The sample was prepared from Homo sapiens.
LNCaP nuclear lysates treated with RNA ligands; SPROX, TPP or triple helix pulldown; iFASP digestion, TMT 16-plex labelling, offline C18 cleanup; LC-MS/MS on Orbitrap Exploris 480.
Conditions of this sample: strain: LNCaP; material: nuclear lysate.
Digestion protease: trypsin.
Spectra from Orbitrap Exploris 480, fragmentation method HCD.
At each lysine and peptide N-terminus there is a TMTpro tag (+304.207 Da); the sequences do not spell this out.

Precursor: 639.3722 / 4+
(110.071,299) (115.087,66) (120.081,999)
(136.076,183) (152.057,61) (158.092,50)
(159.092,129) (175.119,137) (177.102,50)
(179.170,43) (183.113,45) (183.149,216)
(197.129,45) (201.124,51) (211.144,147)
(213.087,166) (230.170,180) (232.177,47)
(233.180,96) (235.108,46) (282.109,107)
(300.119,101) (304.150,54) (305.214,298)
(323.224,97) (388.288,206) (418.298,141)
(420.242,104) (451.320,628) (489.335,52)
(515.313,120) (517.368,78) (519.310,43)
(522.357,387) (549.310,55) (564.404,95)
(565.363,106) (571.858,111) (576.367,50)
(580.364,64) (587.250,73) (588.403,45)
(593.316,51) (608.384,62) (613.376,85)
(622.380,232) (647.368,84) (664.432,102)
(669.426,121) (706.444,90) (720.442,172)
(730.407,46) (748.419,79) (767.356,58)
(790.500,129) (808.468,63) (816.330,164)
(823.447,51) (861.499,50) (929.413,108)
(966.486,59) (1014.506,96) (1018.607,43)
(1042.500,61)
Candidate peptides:
#1 YEKLTPVPDSFFAK (near certain)
Modified residues: only the fixed ones
Monoisotopic mass: 2553.4664 Da
Precursor error: -2.6 ppm
Backbone bonds with an ion: 7 of 13
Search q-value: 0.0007
Protein match: Pre-mRNA-processing factor 6 (PRPF6, O94906)
Taxon: Homo sapiens
Measured neutral mass: 2553.460 Da
Order not fixed by the main ion series: Y1-K3, P6-V7, P8-F11
Fragment ions:
y1: 451.320
y2: 522.357
y3: 669.426
b3^2: 515.313
b4^2: 571.858
b5^2: 622.380
b7^2: 720.442
y9-H2O^2: 647.368
b5-H2O^2: 613.376
internal PDS-H2O: 282.109
internal PDS: 300.119
immonium F: 120.081
immonium Y: 136.076
intact tag: 305.214